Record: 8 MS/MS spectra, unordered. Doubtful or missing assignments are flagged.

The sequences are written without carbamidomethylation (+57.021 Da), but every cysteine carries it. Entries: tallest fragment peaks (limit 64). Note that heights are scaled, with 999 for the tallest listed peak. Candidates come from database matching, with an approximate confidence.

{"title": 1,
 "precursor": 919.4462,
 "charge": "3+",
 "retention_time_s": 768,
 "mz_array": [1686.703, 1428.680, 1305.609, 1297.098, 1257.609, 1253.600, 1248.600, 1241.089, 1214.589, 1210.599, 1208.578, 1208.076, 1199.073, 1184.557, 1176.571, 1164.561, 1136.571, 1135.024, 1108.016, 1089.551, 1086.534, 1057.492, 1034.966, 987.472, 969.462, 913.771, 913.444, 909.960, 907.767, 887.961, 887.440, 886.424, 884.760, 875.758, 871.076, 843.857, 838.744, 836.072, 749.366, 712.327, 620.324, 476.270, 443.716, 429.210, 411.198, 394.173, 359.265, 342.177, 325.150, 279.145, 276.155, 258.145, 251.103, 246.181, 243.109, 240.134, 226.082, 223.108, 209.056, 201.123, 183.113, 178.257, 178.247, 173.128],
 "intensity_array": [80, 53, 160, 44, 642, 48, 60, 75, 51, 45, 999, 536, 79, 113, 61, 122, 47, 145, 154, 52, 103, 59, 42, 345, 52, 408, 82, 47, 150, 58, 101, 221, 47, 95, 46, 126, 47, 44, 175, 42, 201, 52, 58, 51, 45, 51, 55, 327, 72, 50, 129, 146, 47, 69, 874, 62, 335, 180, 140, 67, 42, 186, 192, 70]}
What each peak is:
m/z 1057.492: y18++
m/z 1108.016: y19++ +T
m/z 1164.561: y20++ +L
m/z 1208.076: y21++ +S
m/z 1257.609: y22++ +V
m/z 838.744: y22+++
m/z 243.109: b2 +NQ
m/z 342.177: b3 +V
m/z 429.210: b4 +S
m/z 1199.073: y21-H2O++
m/z 1248.600: y22-H2O++
m/z 226.082: b2-NH3
m/z 325.150: b3-NH3
m/z 411.198: b4-H2O
m/z 913.444: prec-H2O+++
m/z 913.771: prec-NH3+++
m/z 173.128: internal SL-CO
m/z 183.113: internal SL-H2O
m/z 201.123: internal SL
m/z 1208.578: y21++ isotope
Rank 1: NQVSLTCLVKGFYPSDIAVEWESN
Match probability: 60%
Alternatives: none of these, probability 40%

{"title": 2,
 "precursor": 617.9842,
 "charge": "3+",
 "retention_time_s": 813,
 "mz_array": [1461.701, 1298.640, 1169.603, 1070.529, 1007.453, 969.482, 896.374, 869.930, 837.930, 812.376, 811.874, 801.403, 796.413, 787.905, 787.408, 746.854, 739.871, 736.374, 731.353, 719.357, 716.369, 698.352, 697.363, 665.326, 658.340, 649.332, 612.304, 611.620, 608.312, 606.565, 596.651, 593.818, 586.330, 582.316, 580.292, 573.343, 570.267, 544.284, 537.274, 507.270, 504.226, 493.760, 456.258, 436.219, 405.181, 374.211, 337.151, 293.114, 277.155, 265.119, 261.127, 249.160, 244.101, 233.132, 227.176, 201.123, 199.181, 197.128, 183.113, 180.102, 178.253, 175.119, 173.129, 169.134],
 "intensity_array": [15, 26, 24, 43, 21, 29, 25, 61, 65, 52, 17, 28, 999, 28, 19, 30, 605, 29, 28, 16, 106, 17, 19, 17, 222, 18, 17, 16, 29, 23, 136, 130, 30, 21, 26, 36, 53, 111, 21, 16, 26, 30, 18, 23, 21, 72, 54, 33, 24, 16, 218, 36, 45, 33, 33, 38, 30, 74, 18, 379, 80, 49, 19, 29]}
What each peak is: no assignments
Rank 1: unknown

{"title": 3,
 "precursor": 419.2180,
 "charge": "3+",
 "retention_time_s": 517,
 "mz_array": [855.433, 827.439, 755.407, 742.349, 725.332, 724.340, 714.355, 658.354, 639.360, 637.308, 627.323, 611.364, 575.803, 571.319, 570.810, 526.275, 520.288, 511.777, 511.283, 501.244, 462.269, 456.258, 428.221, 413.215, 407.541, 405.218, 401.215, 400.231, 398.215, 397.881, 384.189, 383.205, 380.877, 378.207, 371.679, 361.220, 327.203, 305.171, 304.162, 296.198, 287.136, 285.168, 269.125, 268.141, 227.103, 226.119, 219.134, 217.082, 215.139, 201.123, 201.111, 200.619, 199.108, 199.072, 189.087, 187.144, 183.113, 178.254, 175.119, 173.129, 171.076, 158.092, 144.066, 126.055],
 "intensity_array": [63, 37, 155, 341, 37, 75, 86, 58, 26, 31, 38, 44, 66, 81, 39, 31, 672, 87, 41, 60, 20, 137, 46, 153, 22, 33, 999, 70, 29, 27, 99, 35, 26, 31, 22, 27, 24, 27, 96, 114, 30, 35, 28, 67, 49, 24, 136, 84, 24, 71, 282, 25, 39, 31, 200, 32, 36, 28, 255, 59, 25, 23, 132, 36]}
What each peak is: no assignments
Rank 1: unassigned

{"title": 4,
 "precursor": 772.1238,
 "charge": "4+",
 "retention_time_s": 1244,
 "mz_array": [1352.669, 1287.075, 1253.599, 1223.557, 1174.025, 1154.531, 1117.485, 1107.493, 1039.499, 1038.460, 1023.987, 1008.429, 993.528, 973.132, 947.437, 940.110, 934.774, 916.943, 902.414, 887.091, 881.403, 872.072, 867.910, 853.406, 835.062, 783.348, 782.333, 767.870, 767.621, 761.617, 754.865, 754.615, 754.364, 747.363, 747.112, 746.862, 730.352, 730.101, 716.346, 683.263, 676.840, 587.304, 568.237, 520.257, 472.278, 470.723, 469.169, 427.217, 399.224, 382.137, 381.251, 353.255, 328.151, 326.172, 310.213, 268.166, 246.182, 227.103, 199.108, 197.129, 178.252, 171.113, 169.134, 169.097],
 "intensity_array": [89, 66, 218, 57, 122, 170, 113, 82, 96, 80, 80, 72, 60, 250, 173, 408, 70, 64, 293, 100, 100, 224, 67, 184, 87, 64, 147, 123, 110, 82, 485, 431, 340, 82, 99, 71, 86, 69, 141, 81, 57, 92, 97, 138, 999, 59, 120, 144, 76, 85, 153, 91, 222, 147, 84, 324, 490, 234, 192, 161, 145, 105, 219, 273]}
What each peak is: no assignments
Rank 1: unidentified

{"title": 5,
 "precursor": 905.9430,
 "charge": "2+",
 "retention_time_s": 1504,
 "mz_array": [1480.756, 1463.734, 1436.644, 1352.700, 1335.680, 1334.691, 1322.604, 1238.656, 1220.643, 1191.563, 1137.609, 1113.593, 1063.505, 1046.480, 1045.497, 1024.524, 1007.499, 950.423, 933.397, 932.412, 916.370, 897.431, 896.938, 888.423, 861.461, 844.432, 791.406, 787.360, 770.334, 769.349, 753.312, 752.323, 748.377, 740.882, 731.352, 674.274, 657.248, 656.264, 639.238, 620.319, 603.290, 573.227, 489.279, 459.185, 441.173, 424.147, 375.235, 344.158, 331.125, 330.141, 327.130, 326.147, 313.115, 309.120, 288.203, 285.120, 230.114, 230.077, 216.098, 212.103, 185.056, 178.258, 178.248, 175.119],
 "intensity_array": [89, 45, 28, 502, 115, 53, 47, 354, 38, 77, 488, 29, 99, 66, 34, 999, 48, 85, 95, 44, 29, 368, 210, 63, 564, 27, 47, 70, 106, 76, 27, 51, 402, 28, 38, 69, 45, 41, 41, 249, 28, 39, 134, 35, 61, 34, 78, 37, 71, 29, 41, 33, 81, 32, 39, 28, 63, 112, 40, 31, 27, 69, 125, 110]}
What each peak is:
m/z 175.119: y1 +R
m/z 288.203: y2 +L
m/z 375.235: y3 +S
m/z 489.279: y4 +N
m/z 620.319: y5 +M
m/z 748.377: y6 +Q
m/z 861.461: y7 +L
m/z 1024.524: y8 +Y
m/z 1137.609: y9 +L
m/z 791.406: y13++
m/z 230.077: b2 +DN
m/z 674.274: b6
m/z 787.360: b7 +L
m/z 950.423: b8 +Y
m/z 1063.505: b9 +L
m/z 1191.563: b10 +Q
m/z 1322.604: b11 +M
m/z 1436.644: b12 +N
m/z 603.290: y5-NH3
m/z 731.352: y6-NH3
m/z 844.432: y7-NH3
m/z 1007.499: y8-NH3
m/z 656.264: b6-H2O
m/z 657.248: b6-NH3
m/z 769.349: b7-H2O
m/z 770.334: b7-NH3
m/z 932.412: b8-H2O
m/z 933.397: b8-NH3
m/z 1045.497: b9-H2O
m/z 1046.480: b9-NH3
m/z 896.938: prec-H2O++
m/z 897.431: prec-NH3++
Rank 1: DNS[Formyl]KNSLYLQMNSLR
Match probability: 60%
Alternatives: DNSKNS[Formyl]LYLQMNSLR, probability 30%; none of these, probability 10%
These differ only in where the modification sits.

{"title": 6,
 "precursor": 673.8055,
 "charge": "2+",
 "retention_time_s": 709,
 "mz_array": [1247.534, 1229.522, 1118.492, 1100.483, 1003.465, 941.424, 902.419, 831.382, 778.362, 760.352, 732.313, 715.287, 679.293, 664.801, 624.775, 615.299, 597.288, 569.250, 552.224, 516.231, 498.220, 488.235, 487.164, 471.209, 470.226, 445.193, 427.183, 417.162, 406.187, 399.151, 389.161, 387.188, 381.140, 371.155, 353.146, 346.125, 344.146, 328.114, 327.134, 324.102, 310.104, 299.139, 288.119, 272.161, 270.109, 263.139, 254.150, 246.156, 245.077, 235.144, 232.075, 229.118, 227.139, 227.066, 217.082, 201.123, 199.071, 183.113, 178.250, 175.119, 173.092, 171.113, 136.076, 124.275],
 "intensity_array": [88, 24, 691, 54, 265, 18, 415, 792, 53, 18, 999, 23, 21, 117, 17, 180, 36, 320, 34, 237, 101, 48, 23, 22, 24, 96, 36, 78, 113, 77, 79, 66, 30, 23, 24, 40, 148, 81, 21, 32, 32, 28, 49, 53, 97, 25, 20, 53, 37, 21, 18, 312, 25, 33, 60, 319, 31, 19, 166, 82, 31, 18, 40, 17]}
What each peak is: no assignments
Rank 1: no peptide assigned

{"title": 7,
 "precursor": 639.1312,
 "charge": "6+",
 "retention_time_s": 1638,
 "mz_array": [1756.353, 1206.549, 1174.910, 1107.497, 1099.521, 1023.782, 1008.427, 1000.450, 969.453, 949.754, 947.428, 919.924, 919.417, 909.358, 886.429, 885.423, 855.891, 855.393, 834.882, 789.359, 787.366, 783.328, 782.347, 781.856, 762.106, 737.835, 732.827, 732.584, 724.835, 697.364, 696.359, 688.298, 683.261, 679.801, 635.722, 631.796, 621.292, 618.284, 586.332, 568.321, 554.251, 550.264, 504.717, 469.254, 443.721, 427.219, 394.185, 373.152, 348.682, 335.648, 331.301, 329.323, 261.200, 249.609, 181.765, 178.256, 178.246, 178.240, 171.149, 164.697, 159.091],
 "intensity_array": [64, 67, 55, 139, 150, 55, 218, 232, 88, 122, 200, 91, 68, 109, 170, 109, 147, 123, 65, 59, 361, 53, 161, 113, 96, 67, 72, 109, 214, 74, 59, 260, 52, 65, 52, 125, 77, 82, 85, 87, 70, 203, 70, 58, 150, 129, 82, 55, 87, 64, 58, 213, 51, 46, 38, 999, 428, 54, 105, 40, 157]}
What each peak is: no assignments
Rank 1: unidentified

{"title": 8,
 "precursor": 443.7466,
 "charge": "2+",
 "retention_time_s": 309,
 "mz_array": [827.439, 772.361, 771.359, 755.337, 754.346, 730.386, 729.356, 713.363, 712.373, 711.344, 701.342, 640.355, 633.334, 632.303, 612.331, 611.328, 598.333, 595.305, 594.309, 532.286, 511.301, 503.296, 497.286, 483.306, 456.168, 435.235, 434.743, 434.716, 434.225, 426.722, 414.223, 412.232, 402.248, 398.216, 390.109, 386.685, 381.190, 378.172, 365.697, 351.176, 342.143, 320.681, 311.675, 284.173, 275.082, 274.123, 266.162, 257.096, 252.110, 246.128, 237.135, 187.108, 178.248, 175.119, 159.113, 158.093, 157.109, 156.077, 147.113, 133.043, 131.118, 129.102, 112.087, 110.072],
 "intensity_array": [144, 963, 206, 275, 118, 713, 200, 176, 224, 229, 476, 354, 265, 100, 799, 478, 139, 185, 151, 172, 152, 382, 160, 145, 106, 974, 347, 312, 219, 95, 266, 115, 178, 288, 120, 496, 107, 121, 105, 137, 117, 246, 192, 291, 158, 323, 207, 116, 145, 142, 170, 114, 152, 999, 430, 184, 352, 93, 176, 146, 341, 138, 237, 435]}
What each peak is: no assignments
Rank 1: not identified

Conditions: The sample was prepared from Homo sapiens. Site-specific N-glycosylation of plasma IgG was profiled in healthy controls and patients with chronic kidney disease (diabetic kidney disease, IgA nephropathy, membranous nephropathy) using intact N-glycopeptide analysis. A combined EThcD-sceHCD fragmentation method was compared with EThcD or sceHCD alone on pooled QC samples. Protein cleavage by trypsin. The instrument in this experiment was Orbitrap Fusion Lumos; ions were fragmented by HCD.